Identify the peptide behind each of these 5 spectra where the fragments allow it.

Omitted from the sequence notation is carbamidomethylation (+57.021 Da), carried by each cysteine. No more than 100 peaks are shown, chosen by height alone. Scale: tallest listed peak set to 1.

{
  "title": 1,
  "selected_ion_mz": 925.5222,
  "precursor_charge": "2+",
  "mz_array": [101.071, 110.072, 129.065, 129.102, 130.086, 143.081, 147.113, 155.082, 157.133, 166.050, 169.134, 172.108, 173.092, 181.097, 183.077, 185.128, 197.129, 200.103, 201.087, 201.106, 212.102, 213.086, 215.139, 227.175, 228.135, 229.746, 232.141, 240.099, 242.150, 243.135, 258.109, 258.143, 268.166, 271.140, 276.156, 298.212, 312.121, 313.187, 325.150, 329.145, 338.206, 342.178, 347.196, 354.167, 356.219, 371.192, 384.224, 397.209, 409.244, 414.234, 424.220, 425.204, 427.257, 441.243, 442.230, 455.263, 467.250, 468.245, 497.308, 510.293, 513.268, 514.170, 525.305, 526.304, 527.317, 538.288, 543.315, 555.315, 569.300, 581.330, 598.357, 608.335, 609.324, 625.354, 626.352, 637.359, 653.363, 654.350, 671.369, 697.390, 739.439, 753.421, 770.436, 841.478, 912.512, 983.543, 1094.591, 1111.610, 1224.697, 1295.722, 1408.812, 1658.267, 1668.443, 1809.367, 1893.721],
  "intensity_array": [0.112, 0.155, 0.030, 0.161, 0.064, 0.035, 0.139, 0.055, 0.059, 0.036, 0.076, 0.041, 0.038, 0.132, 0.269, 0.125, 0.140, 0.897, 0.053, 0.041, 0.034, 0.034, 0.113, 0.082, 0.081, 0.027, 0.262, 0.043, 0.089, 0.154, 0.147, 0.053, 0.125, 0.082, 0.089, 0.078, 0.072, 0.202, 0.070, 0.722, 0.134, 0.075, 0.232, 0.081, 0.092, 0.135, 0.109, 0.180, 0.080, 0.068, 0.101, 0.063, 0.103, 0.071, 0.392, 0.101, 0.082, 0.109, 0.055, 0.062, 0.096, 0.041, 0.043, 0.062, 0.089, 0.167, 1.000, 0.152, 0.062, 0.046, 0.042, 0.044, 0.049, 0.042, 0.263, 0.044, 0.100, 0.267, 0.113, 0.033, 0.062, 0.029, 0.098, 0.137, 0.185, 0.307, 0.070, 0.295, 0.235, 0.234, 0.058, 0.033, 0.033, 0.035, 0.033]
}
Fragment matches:
y1 147.113
y2 276.156
y3 347.196
y5 543.315
y6 671.369
y7 770.436
y8 841.478
y9 912.512
y10 983.543
y11 1111.610
y12 1224.697
y13 1295.722
y14 1408.812
b2 200.103
b3 329.145
b4 442.230
b5 555.315
b6 626.352
b7 739.439
y1-H2O 129.102
y1-NH3 130.086
y2-H2O 258.143
y5-H2O 525.305
y6-H2O 653.363
y6-NH3 654.350
y7-NH3 753.421
y11-NH3 1094.591
b2-NH3 183.077
b3-NH3 312.121
b4-H2O 424.220
b4-NH3 425.204
b5-NH3 538.288
b6-H2O 608.335
b6-NH3 609.324
a2 172.108
a4 414.234
a5 527.317
a6 598.357
int AA 143.081
int LA-CO 157.133
int PV-CO 169.134
int AE-CO 173.092
int LA 185.128
int PV 197.129
int AE 201.087
int EL-CO 215.139
int LL 227.175
int VQ 228.135
int QE-H2O 240.099
int IQ 242.150
int EL 243.135
int QE 258.109
int PVA 268.166
int QAA 271.140
int LLA 298.212
int AIQ 313.187
int ELL-H2O 338.206
int QAAA 342.178
int ELL 356.219
int QEL 371.192
int AIQA 384.224
int PVAE 397.209
int ELLA 427.257
immonium Q 101.071
b2 isotope 201.106
Assignment: AQELLAIQAAAVQPVAEK - high, 99%
Modified residues: none; Formula: C82H140N22O26; Share of listed intensity explained: 83%

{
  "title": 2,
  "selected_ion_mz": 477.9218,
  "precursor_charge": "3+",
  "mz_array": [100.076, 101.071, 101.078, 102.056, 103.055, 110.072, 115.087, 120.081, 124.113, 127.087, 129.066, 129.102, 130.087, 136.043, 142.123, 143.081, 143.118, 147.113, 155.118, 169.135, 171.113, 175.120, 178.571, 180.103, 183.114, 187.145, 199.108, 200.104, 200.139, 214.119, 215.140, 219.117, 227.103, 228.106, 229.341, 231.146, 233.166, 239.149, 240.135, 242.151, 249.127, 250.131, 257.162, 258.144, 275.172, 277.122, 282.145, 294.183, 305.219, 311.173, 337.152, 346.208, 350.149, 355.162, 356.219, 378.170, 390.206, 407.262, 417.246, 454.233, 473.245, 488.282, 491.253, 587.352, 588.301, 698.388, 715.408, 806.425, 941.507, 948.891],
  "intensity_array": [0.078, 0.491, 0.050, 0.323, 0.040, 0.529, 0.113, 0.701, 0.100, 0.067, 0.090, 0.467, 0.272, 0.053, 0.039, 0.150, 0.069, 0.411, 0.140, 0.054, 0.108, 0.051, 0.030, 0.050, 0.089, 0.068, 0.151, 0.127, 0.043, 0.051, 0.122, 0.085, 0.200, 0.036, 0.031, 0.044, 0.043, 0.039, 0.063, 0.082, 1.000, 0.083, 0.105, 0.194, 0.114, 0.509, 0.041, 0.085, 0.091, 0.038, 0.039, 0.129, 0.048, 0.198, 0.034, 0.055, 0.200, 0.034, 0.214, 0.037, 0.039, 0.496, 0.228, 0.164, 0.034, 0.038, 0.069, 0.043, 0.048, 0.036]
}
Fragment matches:
y1 147.113
y2 275.172
y3 346.208
y4 417.246
y5 488.282
y6 587.352
y6++ 294.183
y7 715.408
y9 941.507
b2 277.122
b3 390.206
b4 491.253
b5 588.301
y1-H2O 129.102
y1-NH3 130.087
y2-H2O 257.162
y2-NH3 258.144
y7-NH3 698.388
b4-H2O 473.245
a1 136.043
a2 249.127
int AA-CO 115.087
int AA 143.081
int VA-CO 143.118
int VA 171.113
int LT-CO 187.145
int TP 199.108
int AQ 200.104
int AAA 214.119
int LT 215.140
int PE 227.103
int VAA 242.151
int PEQ-H2O 337.152
int PEQ 355.162
int PEQV 454.233
immonium Q 101.071
immonium E 102.056
int PE isotope 228.106
a2 isotope 250.131
Assignment: M[+31.9898]ILTPEQVAAAQK - fairly high, 85% or something unlisted - very low, 15%
Modified residues: dioxidation on M1; Formula: C61H106N16O21S; Share of listed intensity explained: 72%

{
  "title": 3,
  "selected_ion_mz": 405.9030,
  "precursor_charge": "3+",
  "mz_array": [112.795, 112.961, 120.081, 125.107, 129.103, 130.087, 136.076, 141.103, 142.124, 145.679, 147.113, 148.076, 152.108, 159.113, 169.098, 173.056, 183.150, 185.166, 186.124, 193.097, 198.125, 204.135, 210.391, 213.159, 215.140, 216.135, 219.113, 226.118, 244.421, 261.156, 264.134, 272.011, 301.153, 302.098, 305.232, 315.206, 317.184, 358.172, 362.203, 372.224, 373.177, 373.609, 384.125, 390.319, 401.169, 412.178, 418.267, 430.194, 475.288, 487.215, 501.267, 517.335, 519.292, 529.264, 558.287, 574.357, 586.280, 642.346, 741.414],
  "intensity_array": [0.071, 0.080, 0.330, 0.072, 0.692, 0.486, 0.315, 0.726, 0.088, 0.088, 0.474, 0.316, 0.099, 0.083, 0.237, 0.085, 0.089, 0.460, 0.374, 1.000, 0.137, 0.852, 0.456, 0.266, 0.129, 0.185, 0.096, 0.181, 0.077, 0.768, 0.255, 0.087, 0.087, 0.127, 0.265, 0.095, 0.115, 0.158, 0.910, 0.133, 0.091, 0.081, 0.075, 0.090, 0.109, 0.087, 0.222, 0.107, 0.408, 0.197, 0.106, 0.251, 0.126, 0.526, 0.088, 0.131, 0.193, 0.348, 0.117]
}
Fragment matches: no assignments
Assignment: not identified

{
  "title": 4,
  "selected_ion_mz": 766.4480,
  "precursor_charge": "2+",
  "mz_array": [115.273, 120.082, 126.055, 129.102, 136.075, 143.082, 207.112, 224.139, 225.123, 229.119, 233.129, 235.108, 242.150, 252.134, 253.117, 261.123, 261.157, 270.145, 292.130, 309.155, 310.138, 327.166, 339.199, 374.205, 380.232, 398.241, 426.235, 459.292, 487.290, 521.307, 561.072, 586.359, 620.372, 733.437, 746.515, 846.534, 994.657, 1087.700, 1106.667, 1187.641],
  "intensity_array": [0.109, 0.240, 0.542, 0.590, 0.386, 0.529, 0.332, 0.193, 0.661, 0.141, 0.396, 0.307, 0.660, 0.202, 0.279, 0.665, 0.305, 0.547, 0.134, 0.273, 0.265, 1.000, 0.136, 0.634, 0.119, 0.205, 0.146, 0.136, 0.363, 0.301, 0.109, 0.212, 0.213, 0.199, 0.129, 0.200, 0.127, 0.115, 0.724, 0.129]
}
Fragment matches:
y2 261.157
y4 521.307
y5 620.372
y7 846.534
y9 1106.667
b2 270.145
b3 327.166
b4 426.235
y1-H2O 129.102
b2-H2O 252.134
b2-NH3 253.117
b3-H2O 309.155
b3-NH3 310.138
a1 143.082
a2 242.150
a4 398.241
int PY-CO 233.129
int PY 261.123
int PYI 374.205
int PYII 487.290
int PYIIV 586.359
immonium F 120.082
immonium Y 136.075
Assignment: [+42.0106]-QVGVPYIIVFLNK - low, 55% or something unlisted - low, 45%

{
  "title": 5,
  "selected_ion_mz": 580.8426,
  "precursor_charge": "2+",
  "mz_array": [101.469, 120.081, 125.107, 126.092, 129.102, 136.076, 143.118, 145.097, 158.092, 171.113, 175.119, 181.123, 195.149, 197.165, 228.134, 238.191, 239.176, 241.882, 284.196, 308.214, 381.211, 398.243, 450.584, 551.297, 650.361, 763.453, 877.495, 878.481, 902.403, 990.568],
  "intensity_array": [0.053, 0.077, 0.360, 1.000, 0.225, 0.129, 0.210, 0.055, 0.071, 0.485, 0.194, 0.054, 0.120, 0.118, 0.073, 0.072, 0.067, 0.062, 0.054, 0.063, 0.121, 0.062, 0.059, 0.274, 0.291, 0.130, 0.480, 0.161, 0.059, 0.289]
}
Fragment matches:
y1 175.119
y5 551.297
y6 650.361
y7 763.453
y8 877.495
y9 990.568
b1 171.113
b2 284.196
b3 398.243
y1-NH3 158.092
b3-NH3 381.211
a1 143.118
int LN 228.134
immonium Y 136.076
Assignment: [+42.0106]-KLNLVGVGYR - fairly high, 90%
Modified residues: acetylation on the N-terminus; Formula: C53H89N15O14; Share of listed intensity explained: 52%

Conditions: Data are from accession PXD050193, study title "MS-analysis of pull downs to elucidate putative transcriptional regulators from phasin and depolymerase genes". The biological material was derived from Cupriavidus necator H16. Promoter pull-down assays with crude protein extracts of a Ralstonia eutropha (Cupriavidus necator) H16-derived PHA copolymer-producing strain were used to find putative transcriptional regulators of the phasin gene phaP1 and the depolymerase genes phaZ3 and phaZ5. Extracts came from the growth phase (24 h, basal PHA) and the PHA-accumulation phase (72 h) on canola oil. Proteins were cut into peptides with trypsin. The spectra were recorded on Q Exactive HF. The peak lists were processed by MaxQuant, which moves fragments of known charge to their 1+ m/z.